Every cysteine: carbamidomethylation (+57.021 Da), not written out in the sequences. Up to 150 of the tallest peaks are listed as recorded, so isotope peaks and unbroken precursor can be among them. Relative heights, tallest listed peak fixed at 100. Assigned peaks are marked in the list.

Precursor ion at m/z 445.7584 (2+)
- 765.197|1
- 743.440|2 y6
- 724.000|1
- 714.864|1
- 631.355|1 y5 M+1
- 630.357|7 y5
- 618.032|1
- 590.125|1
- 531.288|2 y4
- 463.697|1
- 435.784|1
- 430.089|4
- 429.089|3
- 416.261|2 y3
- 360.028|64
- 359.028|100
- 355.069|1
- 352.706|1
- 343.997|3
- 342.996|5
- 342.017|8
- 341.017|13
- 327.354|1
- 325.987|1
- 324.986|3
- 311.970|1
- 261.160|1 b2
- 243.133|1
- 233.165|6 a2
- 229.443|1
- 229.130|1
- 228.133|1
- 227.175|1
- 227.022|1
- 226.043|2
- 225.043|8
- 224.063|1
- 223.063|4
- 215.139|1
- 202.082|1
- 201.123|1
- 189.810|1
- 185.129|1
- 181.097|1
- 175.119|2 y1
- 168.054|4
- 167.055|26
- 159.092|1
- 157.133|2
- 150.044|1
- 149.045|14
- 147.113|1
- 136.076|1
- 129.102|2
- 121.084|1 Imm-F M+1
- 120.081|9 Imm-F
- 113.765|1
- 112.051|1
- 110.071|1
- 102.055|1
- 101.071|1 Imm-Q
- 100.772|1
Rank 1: FLVDQIR
Assignment confidence: very likely
Modifications: none; Mass error: +0.1 ppm; Bonds covered: 5 of 6; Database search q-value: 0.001; From protein: Putative toxin Rv3098A/RVBD_3098A (Rv3098A, V5QRX7)

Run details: The study covers Homo sapiens and Mycobacterium tuberculosis H37Rv. Conditions of this sample: material: exhaled breath condensate; extract: total protein, trypsin digest. enzyme=trypsin. The measurements were made on Q Exactive HF-X.